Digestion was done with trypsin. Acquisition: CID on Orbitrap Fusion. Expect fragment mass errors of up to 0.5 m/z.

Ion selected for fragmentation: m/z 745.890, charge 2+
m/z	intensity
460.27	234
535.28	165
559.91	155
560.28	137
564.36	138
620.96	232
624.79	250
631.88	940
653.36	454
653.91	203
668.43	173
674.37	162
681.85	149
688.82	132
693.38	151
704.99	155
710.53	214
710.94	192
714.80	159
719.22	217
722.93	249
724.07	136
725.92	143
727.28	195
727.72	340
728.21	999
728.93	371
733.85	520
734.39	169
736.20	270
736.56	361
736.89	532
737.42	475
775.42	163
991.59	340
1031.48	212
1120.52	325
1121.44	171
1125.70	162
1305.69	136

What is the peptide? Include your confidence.
GQGKESETVDSLLK
Probability correct: 99%

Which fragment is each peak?
m/z 460.27: y4
m/z 559.91: b11(2+)
m/z 624.79: y11(2+)
m/z 653.36: y12(2+)
m/z 674.37: y6
m/z 736.89: precursor-H2O(2+)
m/z 775.42: y7
m/z 991.59: y9
m/z 1031.48: b10
m/z 1120.52: y10
m/z 1121.44: y10+i
m/z 1305.69: y12

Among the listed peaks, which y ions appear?
y4, y6, y7, y9, y10, y11 and y12.

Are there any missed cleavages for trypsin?
1, namely after K4.

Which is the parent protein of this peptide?
Rho-N domain-containing protein 1, chloroplastic (RHON1, Q94K75), residues 163 to 176; number of other genes with the same peptide: 3.

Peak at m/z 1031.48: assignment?
The identity of the m/z 1031.48 peak is b10: the first 10 residues (GQGKESETVD), charge 1+.